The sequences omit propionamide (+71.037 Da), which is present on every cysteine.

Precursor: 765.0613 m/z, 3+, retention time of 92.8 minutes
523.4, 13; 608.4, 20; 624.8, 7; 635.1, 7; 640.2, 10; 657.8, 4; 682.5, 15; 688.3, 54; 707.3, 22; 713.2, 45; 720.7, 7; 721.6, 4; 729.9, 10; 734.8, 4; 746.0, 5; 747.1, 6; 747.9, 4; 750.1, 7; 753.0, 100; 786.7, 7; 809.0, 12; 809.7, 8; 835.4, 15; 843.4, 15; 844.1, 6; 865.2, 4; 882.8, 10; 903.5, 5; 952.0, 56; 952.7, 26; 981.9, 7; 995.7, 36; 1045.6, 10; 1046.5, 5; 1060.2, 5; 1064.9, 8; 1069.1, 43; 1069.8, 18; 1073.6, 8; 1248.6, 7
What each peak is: 523.4 y10(2+), 608.4 y6, 624.8 b12(2+), 635.1 y18(3+), 713.2 y20(3+), 729.9 b14(2+), 835.4 y8, 843.4 b16(2+), 903.5 y17(2+), 952.0 y18(2+), 995.7 y19(2+), 1045.6 y10, 1046.5 y10 M+1, 1060.2 y20-H2O(2+), 1069.1 y20(2+), 1248.6 b12
Peptide: GVFSPSSTIKDEPINIGGYSPK
Certainty: 0.90
Molecular formula: C103H161N25O34
Intensity explained: 46%
Cleavages seen: 7 of 21
Source protein: Penicillin-binding protein 1A (CPZ25_019025, A0A4P9CC83)
Location: 418-439
Order taken from the database: G1-V2, S6-E12, P13-I14, N15-I16, G17-K22

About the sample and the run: Sample: Eubacterium maltosivorans. Sample details: material: cells; time: late exponential phase. Digestion: trypsin. MS instrument: LTQ Orbitrap | fragmentation: CID. Fragment tolerance: 0.5 m/z.